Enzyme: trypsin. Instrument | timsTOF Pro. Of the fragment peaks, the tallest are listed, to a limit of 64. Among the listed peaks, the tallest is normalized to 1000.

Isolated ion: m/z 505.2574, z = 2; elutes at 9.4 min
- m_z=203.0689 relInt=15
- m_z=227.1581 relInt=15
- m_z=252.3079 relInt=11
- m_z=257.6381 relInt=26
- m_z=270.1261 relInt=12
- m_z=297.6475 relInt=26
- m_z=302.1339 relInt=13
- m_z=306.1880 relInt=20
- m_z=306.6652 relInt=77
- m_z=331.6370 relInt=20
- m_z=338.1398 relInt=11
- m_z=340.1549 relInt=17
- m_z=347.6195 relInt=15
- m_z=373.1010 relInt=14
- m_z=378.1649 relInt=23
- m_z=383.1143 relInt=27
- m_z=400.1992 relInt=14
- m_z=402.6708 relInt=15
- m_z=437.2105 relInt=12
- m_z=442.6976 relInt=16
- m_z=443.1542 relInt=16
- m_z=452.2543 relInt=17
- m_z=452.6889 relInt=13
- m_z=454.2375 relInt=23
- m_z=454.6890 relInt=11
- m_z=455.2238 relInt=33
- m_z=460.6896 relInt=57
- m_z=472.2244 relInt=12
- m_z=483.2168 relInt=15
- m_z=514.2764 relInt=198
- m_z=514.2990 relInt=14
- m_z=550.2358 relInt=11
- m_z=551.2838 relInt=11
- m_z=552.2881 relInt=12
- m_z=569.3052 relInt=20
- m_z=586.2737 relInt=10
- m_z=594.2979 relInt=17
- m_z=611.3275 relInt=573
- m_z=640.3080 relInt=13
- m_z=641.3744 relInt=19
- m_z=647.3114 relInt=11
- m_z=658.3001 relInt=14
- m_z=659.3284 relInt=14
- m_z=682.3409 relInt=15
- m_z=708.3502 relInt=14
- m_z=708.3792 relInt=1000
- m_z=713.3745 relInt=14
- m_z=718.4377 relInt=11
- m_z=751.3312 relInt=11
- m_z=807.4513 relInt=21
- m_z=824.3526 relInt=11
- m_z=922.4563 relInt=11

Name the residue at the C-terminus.
R, arginine.

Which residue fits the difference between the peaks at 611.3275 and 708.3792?
Delta = 97.0517; match: proline (P) (residue mass 97.0528).

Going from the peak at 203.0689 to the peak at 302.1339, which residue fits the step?
Between the peaks lies a gap of 99.0650, matching valine (V), for which the residue mass is 99.0684.

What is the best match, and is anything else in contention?
SDVPPPNQR (99%)

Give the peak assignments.
* 514.2764 = y4
* 257.6381 = y4^2
* 611.3275 = y5
* 708.3792 = y6
* 807.4513 = y7
* 922.4563 = y8
* 203.0689 = b2
* 302.1339 = b3
* 400.1992 = y3-17
* 594.2979 = y5-17
* 297.6475 = y5-17^2

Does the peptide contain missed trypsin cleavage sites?
None.

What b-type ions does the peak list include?
b2 and b3.

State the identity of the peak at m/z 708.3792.
The peak at m/z 708.3792 belongs to y6, i.e. the last 6 residues (PPPNQR), charge 1+.

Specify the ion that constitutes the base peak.
Peak m/z 708.3792 -> y6: the last 6 residues (PPPNQR), charge 1+.